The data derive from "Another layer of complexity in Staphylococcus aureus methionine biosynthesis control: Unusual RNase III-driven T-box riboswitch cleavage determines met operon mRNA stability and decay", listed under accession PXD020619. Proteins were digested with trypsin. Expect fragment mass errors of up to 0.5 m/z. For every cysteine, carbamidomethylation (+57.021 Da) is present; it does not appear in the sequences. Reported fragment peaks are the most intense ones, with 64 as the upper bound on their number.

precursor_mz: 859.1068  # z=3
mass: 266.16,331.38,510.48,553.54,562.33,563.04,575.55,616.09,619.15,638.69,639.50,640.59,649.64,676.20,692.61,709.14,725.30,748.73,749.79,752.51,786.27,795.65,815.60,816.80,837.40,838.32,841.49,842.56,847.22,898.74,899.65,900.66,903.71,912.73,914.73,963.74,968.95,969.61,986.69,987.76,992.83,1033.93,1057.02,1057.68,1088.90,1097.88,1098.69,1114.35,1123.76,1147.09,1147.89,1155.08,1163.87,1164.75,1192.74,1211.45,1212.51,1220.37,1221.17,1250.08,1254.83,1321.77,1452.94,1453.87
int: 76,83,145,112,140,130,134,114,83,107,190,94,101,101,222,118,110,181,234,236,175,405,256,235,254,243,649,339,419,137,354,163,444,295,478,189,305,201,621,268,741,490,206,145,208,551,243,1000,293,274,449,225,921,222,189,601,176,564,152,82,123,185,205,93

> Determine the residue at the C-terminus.
Lysine, i.e. K.

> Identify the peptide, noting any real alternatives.
  K(+8)LVNEGVISEDEMHSFIEQVQK(+8) | very high, 99%

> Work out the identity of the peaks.
266.16: y2-NH3 | 331.38: b3-H2O | 510.48: y4 | 639.50: y5 | 640.59: y5 13C | 649.64: b6 | 692.61: y11++ | 748.73: b7 | 749.79: y12++ | 752.51: y6 | 795.65: b14++ | 899.65: y7 | 900.66: y7 13C | 903.71: b16-H2O++ | 912.73: b16++ | 914.73: y15++ | 968.95: b17++ | 986.69: y8 | 987.76: y8 13C | 992.83: y17++ | 1033.93: b18++ | 1057.02: y18++ | 1097.88: b19++ | 1114.35: y19++ | 1123.76: y9 | 1147.09: b20++ | 1163.87: y20++ | 1192.74: b11 | 1211.45: b21++ | 1220.37: y21++ | 1254.83: y10 | 1321.77: b12 | 1452.94: b13 | 1453.87: b13 13C

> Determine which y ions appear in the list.
y4, y5, y6, y7, y8, y9, y10, y11, y12, y15, y17, y18, y19, y20 and y21.

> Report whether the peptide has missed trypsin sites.
There are none.